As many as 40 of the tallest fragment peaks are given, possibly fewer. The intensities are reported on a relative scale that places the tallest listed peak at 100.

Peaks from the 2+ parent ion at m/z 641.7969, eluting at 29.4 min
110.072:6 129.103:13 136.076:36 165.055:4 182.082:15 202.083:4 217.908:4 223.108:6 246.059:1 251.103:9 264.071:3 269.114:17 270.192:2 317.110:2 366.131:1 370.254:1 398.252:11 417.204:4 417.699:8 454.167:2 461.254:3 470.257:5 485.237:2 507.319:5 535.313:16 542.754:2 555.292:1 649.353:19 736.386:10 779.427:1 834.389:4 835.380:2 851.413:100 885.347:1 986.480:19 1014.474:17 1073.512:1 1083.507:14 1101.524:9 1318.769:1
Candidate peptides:
* RIQHNSDYSY (very strong, 99%)
Modifications: none
Monoisotopic mass: 1281.5738 Da
Bonds covered: 8 of 9
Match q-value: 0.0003
Protein's organism: Homo sapiens
Order not shown by the fragments: R1-I2
Ions assigned:
110.072 → H immonium
136.076 → Y immonium
182.082 → y1
202.083 → internal NS
251.103 → y2-H2O
269.114 → y2
270.192 → b2
317.110 → internal NSD
366.131 → internal SDY
370.254 → a3
398.252 → b3
417.204 → b7-H2O 2+
417.699 → b7-NH3 2+
454.167 → internal HNSD
507.319 → a4
535.313 → b4
649.353 → b5
736.386 → b6
834.389 → b7-NH3
851.413 → b7
885.347 → y7
986.480 → a8
1014.474 → b8
1083.507 → b9-H2O

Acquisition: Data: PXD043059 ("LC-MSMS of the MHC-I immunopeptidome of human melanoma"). The biological source of the sample is Homo sapiens. Experimental condition: extract: MHC class I immunoprecipitated peptides. Digestion: none; peptides measured without protease treatment. The instrument used was orbitrap.